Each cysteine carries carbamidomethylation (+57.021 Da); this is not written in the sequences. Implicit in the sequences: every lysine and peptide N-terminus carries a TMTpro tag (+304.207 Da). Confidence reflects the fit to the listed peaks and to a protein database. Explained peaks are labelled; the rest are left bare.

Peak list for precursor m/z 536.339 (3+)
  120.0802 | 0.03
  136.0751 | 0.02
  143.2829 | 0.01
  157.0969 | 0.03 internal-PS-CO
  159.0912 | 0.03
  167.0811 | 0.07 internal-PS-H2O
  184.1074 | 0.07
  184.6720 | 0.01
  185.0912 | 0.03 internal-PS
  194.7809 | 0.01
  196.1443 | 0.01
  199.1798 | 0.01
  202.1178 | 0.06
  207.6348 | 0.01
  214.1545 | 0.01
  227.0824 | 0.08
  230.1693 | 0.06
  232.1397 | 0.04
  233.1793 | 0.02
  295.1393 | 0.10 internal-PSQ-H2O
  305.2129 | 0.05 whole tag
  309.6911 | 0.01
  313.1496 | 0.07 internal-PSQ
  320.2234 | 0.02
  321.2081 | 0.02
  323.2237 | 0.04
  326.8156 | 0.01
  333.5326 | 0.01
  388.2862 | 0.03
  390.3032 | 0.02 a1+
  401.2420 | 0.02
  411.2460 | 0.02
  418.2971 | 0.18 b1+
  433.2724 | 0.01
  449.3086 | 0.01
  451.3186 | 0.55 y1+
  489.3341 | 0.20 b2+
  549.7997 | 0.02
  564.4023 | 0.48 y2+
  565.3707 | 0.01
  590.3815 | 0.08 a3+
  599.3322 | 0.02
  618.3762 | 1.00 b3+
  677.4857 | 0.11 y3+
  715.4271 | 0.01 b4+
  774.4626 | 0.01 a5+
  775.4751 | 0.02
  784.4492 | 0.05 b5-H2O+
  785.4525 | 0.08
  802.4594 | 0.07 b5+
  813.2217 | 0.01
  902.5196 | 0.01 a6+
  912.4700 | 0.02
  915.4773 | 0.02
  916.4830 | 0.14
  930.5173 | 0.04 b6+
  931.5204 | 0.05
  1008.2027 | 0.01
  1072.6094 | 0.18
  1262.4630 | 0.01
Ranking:
  LAEPSQLLK [0.99]
Modified residues: only the fixed ones
Calculated monoisotopic mass: 1605.9951 Da
Matched intensity: 72%
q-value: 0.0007
Taxon: Rattus norvegicus
Stretches of unproven order: none

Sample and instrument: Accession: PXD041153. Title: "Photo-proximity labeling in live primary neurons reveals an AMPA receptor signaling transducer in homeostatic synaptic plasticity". The analysed material came from Rattus norvegicus. Sample conditions: material: primary neurons. The digestion used trypsin. The mass spectrometer used for acquisition was Orbitrap Exploris 480. Fragment peaks have been charge-reduced to 1+ wherever their charge could be determined.